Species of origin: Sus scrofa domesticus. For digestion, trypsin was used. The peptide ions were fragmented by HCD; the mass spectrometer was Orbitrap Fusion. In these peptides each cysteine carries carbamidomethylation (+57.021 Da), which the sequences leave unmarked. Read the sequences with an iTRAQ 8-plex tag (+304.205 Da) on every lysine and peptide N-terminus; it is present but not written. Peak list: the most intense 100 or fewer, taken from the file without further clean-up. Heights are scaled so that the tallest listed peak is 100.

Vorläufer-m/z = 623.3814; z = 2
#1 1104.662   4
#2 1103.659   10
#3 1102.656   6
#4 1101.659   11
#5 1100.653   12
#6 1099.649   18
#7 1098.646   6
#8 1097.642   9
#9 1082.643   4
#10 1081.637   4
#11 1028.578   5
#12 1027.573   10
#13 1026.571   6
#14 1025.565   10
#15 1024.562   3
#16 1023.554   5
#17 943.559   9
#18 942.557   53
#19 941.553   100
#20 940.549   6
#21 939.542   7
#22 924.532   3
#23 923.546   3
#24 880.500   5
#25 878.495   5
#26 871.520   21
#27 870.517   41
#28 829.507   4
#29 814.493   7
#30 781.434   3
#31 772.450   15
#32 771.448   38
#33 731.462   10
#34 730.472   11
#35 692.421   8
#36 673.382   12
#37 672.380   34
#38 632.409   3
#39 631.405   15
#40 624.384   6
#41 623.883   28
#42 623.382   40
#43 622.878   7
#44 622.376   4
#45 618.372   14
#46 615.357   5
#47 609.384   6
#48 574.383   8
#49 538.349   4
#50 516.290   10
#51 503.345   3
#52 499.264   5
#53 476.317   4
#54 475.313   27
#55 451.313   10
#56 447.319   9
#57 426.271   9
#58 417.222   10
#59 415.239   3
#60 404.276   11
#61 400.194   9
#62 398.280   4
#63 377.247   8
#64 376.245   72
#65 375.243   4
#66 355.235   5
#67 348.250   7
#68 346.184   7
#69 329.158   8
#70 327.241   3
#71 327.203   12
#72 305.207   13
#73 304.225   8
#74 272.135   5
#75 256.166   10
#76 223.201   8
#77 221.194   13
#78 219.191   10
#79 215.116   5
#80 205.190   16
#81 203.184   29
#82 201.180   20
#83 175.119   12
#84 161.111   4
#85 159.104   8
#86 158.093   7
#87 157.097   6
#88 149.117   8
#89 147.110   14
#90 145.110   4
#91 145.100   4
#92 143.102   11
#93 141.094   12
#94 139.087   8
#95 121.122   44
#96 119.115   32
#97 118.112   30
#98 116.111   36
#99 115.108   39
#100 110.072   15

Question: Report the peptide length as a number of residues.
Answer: Peptide length = 11 residues.

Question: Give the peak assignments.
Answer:
mz,ion
115.108,reporter
116.111,reporter
118.112,reporter
119.115,reporter
121.122,reporter
158.093,y1-NH3
175.119,y1
215.116,y2-NH3
256.166,int. VVG
272.135,y3-NH3
327.203,int. GVVA
329.158,y4-NH3
346.184,y4
355.235,int. VVGV
400.194,y5-NH3
417.222,y5
447.319,a2
475.313,b2
476.317,b2 M+1
499.264,y6-NH3
516.290,y6
574.383,b3
615.357,y7
623.382,prec²⁺
623.883,prec²⁺ M+1
624.384,prec²⁺ M+2
631.405,b4
632.409,b4 M+1
672.380,y8
673.382,y8 M+1
730.472,b5
771.448,y9
772.450,y9 M+1
870.517,y10
871.520,y10 M+1

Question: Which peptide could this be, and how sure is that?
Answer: AVVGVVAGGGR, probability 99%

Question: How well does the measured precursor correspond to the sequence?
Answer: Theoretical m/z = 623.3827, thus error = -2.0 ppm.